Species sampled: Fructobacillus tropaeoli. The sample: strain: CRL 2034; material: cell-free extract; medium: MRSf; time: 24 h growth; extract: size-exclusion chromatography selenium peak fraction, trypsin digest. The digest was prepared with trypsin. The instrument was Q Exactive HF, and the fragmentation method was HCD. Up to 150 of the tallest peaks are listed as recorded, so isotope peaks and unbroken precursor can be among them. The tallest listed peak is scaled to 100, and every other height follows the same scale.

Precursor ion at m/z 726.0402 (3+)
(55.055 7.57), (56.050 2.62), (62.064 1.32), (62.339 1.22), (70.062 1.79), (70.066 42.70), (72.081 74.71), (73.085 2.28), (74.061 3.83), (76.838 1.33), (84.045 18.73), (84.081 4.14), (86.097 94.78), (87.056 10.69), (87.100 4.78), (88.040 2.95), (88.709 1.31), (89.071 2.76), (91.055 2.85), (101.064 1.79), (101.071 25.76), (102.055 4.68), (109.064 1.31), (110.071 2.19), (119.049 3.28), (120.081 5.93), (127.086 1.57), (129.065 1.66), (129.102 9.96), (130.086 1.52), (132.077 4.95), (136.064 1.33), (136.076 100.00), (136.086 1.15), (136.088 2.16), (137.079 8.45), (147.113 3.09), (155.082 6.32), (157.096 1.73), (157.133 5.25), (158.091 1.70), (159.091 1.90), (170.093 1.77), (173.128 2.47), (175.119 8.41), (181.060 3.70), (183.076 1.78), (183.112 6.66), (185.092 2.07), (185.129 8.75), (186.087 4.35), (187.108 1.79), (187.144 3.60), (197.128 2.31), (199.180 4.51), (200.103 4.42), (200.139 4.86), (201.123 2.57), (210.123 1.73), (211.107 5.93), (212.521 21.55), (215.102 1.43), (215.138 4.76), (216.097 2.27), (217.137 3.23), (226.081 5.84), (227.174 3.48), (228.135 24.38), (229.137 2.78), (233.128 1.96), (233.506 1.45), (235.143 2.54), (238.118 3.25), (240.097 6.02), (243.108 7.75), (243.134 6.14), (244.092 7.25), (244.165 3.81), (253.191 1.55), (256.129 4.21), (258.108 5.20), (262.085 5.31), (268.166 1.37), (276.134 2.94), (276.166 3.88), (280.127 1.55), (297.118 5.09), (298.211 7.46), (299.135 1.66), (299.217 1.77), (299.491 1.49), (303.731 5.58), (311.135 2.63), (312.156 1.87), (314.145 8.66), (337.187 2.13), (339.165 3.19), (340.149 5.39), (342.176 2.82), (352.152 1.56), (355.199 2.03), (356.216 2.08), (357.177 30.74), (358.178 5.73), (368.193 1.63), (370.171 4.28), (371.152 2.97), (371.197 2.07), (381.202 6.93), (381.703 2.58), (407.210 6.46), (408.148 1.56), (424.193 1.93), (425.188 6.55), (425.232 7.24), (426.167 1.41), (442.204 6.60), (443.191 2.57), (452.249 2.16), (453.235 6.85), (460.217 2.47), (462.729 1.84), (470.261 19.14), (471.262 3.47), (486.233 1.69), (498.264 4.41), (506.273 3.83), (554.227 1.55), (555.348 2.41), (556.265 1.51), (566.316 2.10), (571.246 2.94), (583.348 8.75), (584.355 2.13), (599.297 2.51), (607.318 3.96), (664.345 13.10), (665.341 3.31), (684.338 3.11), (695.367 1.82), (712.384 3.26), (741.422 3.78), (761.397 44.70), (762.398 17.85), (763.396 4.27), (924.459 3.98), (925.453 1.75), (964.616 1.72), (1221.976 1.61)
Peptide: LNELLEQANQVYPGTVMTR (prob. 0.99)
Modifications: none | Theoretical neutral mass: 2175.0994 Da | Precursor mass error: -0.3 ppm | Bonds covered: 13 of 18 | Observed mass: 2175.099 Da
Fragment ions:
* 136.08 = immonium Y
* 86.10 = immonium L/I
* 72.08 = immonium V
* 761.40 = y7
* 70.07 = immonium P
* 357.18 = b3
* 101.07 = immonium Q
* 228.14 = b2
* 470.26 = b4
* 84.05 = immonium E-H2O
* 762.40 = y7 iso1
* 664.35 = y6
* 87.06 = immonium N
* 583.35 = b5
* 314.15 = internal QAN
* 137.08 = immonium Y iso1
* 175.12 = y1
* 243.11 = internal NQ
* 244.09 = internal NE
* 381.20 = y7++
* 453.24 = b4-NH3
* 183.11 = internal TV-H2O
* 442.20 = internal QANQ
* 407.21 = y3
* 155.08 = internal PG
* 243.13 = internal EL
* 240.10 = internal EQ-H2O
* 211.11 = b2-NH3
* 226.08 = internal NE-H2O
* 358.18 = b3 iso1
* 340.15 = b3-NH3
* 258.11 = internal EQ
* 200.14 = a2
* 87.10 = immonium L/I iso1
* 215.14 = internal EL-CO
* 102.06 = immonium E
* 199.18 = internal LL-CO
* 200.10 = internal QA
* 186.09 = internal AN
* 763.40 = y7 iso2
* 256.13 = internal PGT
* 924.46 = y8
* 607.32 = y5
* 276.17 = y2
* 506.27 = y4
* 74.06 = immonium T
* 227.17 = internal LL
* 471.26 = b4 iso1
* 712.38 = b6
* 238.12 = internal PGT-H2O
* 339.17 = b3-H2O
* 342.18 = internal NQV
* 229.14 = b2 iso1
* 381.70 = y7++ iso1
* 201.12 = internal TV
* 443.19 = internal EQAN
* 173.13 = internal TV-CO
* 555.35 = a5
* 73.09 = immonium V iso1
* 216.10 = internal NE-CO
* 452.25 = b4-H2O
* 584.36 = b5 iso1
* 566.32 = b5-NH3
* 356.22 = internal ELL
* 355.20 = internal PGTV
* 462.73 = y8++
* 695.37 = b6-NH3
* 210.12 = b2-H2O
* 158.09 = y1-NH3
* 127.09 = internal PG-CO